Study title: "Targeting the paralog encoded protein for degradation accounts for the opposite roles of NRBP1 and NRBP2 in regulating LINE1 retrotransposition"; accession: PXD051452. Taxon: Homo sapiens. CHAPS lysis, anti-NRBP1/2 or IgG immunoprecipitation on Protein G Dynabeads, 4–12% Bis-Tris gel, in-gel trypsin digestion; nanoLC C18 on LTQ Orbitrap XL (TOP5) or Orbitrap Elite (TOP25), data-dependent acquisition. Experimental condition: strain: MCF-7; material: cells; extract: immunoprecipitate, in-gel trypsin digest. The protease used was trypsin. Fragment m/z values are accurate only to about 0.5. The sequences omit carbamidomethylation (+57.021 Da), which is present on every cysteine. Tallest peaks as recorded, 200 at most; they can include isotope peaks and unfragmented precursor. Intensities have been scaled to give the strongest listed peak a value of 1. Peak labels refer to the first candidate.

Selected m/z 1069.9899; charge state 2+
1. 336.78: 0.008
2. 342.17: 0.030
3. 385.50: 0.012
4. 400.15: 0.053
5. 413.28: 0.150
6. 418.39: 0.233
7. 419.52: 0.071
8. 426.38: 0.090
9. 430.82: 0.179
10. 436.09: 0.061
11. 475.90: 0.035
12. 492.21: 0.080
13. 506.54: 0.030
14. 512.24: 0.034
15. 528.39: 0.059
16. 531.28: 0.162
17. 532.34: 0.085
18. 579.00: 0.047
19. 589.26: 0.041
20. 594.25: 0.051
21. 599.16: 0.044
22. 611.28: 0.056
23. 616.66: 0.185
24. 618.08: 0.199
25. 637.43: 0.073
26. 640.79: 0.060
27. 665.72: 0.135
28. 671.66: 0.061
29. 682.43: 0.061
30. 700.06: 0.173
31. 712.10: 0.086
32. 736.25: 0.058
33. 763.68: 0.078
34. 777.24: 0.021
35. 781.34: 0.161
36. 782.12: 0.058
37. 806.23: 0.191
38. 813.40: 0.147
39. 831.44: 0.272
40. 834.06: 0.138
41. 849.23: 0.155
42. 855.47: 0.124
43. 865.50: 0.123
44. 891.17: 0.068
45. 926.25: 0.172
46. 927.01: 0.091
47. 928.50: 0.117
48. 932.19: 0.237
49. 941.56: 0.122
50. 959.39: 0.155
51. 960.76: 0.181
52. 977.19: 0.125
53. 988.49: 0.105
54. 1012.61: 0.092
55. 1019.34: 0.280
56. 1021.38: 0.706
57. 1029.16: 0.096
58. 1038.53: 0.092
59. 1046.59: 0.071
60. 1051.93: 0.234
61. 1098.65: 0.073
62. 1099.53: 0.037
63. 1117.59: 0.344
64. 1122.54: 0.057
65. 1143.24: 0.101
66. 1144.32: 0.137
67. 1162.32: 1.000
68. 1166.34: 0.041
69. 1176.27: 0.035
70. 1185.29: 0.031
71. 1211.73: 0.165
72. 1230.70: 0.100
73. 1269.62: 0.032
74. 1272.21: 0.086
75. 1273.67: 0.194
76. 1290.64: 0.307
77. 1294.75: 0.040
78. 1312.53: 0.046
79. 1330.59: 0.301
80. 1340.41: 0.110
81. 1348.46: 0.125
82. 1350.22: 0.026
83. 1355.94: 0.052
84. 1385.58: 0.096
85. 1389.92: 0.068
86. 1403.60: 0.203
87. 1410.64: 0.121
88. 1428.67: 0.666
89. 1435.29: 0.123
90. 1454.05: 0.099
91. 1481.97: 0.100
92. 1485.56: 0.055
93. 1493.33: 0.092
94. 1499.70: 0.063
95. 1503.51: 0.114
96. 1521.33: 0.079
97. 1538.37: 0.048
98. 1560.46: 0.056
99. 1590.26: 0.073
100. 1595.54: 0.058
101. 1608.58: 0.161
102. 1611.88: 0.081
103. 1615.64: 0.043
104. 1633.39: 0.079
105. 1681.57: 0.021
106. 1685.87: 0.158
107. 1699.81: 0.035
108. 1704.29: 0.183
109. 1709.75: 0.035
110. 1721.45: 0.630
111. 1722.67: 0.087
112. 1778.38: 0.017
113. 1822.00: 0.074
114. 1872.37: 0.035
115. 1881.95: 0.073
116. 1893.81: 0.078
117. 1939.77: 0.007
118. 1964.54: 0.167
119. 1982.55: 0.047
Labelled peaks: 531.28 y5; 618.08 y6 +S; 781.34 y7 +Y; 928.50 y8 +M[Oxidation]; 1162.32 y10 +SM[Oxidation]; 1290.64 y11 +Q; 1403.60 y12 +L; 926.25 y16^2+; 736.25 b7; 849.23 b8 +L; 1608.58 b14; 1721.45 b15 +L; 1893.81 b17 +GD; 400.15 y4-H2O; 1144.32 y10-H2O; 1385.58 y12-H2O; 1615.64 y14-H2O; 589.26 b6-H2O; 831.44 b8-H2O; 959.39 b9-H2O; 1046.59 b10-H2O; 1340.41 b12-H2O; 1503.51 b13-H2O
Likeliest peptide: SISFATELQSM[Oxidation]M[Oxidation]YSLGDAR
Match confidence: 0.99
Molecular formula: C90H143N23O33S2 | Calculated monoisotopic mass: 2137.9660 Da | Cleavages seen: 10 of 18 | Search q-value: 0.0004 | Protein: Transcription initiation protein SPT3 homolog (SUPT3H, O75486) | Location: 23-41 | Taxon: Homo sapiens